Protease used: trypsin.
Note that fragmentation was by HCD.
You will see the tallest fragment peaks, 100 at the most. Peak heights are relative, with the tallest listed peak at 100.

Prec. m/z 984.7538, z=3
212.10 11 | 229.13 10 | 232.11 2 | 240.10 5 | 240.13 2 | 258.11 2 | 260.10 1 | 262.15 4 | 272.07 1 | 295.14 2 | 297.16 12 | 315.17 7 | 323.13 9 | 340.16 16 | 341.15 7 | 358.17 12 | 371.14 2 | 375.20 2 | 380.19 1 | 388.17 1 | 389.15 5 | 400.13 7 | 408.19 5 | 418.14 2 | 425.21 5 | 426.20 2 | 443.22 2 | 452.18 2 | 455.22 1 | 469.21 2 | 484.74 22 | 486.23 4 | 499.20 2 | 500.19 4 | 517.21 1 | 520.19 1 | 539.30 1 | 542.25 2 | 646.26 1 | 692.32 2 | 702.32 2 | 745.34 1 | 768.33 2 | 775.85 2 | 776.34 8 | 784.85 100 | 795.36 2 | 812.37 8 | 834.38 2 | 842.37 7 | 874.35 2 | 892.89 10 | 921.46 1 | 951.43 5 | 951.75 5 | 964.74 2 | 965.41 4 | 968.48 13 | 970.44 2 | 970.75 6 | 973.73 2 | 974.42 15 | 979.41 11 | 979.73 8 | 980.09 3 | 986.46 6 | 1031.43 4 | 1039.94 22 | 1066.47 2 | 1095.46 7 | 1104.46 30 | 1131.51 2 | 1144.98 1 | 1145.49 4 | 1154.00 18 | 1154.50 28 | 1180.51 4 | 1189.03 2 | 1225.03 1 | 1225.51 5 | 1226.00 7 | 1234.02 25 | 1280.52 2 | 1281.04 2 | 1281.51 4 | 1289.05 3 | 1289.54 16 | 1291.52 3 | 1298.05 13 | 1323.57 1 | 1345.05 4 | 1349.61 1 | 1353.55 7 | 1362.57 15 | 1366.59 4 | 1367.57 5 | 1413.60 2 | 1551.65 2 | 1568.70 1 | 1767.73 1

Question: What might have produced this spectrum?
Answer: (carb)-GKEQC(cam)VEMYTDGQWNDRNC(cam)LYSR (confidence 0.99)

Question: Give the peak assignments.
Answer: 784.85 is y12^2+; 1104.46 is y17^2+; 1154.50 is y18^2+ M+1; 1234.02 is y19^2+; 1039.94 is y16^2+; 484.74 is y7^2+; 1154.00 is y18^2+; 340.16 is b3-18; 1289.54 is y20-17^2+; 974.42 is y15^2+; 1362.57 is y21^2+; 1298.05 is y20^2+; 968.48 is y7; 358.17 is b3; 212.10 is b2-17; 892.89 is y14^2+; 229.13 is b2; 776.34 is y12-17^2+; 812.37 is y6; 1095.46 is y17-18^2+; 1353.55 is y21-18^2+; 842.37 is y13^2+; 341.15 is b3-17; 400.13 is internal EQC(cam)-18; 951.43 is y7-17; 408.19 is y3-17; 389.15 is internal C(cam)VE; 425.21 is y3; 1225.51 is y19-17^2+; 240.10 is internal EQ-18; 1180.51 is y9-17; 486.23 is b4; 1031.43 is y16-17^2+; 1145.49 is y18-17^2+; 1366.59 is y10-17; 965.41 is y15-18^2+; 262.15 is y2; 1289.05 is y20-18^2+; 232.11 is internal C(cam)V-28; 692.32 is y10^2+; 371.14 is internal C(cam)VE-18; 258.11 is internal EQ; 469.21 is b4-17; 1551.65 is y12-17; 775.85 is y12-18^2+; 1066.47 is y8-17; 795.36 is y6-17; 418.14 is internal EQC(cam); 542.25 is y8^2+; 1568.70 is y12; 1144.98 is y18-18^2+; 1767.73 is y14-17; 646.26 is b5; 388.17 is internal QC(cam)V; 517.21 is internal EQC(cam)V; 520.19 is internal C(cam)VEM; 260.10 is internal C(cam)V; 1225.03 is y19-18^2+

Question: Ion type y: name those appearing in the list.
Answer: y2, y3, y6, y7, y8, y10, y12, y13, y14, y15, y16, y17, y18, y19, y20 and y21.